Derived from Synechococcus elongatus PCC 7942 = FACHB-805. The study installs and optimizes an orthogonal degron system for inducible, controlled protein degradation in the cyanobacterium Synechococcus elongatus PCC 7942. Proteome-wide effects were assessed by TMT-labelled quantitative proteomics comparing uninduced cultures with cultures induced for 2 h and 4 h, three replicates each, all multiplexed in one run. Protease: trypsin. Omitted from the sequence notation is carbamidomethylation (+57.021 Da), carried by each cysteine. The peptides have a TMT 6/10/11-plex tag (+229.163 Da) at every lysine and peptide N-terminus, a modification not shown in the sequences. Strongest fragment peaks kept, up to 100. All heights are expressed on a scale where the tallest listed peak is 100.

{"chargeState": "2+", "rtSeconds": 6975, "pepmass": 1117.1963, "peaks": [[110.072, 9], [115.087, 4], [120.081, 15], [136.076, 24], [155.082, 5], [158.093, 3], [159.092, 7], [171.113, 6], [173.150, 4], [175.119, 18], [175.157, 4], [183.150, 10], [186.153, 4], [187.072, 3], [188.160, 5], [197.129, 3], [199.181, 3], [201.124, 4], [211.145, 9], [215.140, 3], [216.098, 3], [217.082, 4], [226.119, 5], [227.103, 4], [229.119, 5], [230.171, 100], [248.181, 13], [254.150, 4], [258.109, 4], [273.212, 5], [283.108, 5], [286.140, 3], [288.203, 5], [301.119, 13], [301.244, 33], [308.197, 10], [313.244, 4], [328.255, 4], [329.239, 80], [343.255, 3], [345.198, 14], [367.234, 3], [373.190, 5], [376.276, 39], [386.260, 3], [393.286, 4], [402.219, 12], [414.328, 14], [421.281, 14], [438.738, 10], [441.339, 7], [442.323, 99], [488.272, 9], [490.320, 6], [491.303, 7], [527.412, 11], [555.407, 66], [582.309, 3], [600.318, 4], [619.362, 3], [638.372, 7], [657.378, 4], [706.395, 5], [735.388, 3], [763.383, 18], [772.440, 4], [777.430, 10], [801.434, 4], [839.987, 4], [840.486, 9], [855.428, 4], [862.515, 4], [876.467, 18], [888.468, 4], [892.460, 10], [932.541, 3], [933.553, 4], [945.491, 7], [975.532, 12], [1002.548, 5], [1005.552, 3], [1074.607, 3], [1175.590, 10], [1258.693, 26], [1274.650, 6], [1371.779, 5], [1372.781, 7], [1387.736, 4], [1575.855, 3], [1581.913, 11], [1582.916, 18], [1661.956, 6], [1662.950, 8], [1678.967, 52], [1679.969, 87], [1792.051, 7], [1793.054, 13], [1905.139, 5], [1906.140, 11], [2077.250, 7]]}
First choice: VILPPILPGVLAGVAQGFSR
Est. probability: 90%
PTMs: only the fixed ones | Formula: C103[13C]4H178N25[15N]O25 | Mass error: +9.8 ppm | Explained intensity: 59% | Cleavages seen: 9 of 19 | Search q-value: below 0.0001 | Precursor neutral mass: 2232.378 Da | Stretches of unproven order: P5-I6, P8-V10, A12-S19
Ion assignments:
mz,ion
120.081,immonium F
158.093,y1-NH3
175.119,y1
230.171,cleaved tag
254.150,internal-PGV
301.244,a1
308.197,internal-LPP
329.239,b1
367.234,internal-LPGV
414.328,a2
421.281,internal-ILPP
442.323,b2
527.412,a3
555.407,b3
839.987,y17++
892.460,y9
1005.552,y10
1258.693,y13
1371.779,y14
1372.781,y14 iso1
1581.913,y16
1582.916,y16 iso1
1678.967,y17
1679.969,y17 iso1
1792.051,y18
1793.054,y18 iso1
1905.139,y19